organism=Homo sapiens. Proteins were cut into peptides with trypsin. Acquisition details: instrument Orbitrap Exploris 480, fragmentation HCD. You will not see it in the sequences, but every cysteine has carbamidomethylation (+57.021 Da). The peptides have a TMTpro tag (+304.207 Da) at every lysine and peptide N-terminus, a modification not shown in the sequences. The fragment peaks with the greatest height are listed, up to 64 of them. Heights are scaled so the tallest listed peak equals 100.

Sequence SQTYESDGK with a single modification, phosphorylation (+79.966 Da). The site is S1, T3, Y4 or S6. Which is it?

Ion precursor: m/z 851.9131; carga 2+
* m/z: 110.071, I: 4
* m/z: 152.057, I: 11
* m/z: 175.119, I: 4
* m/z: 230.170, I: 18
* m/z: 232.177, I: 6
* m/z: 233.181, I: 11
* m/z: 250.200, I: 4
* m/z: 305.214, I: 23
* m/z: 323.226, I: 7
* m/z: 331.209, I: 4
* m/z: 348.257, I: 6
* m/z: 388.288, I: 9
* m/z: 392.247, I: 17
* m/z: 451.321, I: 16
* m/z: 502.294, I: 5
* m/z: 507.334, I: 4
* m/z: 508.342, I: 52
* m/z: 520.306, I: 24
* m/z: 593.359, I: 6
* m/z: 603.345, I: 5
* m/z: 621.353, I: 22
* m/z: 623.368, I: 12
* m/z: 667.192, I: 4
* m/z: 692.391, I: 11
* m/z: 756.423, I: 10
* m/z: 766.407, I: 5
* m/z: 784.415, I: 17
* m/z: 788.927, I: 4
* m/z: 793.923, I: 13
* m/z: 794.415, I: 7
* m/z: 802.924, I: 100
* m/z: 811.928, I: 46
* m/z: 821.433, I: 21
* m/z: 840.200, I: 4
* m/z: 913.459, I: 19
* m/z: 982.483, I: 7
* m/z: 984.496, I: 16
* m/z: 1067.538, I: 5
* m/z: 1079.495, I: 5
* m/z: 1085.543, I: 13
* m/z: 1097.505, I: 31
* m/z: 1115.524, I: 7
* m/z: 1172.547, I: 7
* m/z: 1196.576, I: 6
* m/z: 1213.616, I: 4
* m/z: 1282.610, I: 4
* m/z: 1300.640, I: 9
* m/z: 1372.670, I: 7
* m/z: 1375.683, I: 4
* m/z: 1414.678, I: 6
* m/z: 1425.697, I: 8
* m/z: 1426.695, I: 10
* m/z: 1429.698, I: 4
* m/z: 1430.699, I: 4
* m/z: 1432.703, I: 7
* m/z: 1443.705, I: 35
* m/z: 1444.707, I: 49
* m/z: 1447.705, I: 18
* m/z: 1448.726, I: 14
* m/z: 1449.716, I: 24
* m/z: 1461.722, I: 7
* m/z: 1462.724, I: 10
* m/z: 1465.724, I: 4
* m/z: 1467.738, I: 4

S6 is the modified position, so the peptide reads SQTYES[Phospho]DGK. Checked against b4 at 784.415 and b5 at 913.459: S6 fits, no fit for Y4. ion(s): b3 at 621.353, b4 at 784.415 and b5 at 913.459 | fits: S6 | does not fit: T3. Evidence: b2 at 520.306, b3 at 621.353 and b5 at 913.459. Fits S6. Does not fit S1.

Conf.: very high
Fragment matches:
y1: 451.321
y2: 508.342
y3: 623.368
b1: 392.247
b2: 520.306
b3: 621.353
b4: 784.415
b5: 913.459
y4-H3PO4: 692.391
y5-H3PO4: 821.433
y6-H3PO4: 984.496
y7-H3PO4: 1085.543
b2-H2O: 502.294
b3-H2O: 603.345
b4-H2O: 766.407
b6-H3PO4: 982.483
b7-H3PO4: 1097.505
a3: 593.359
a4: 756.423
parent-H3PO4++: 802.924
intact tag: 305.214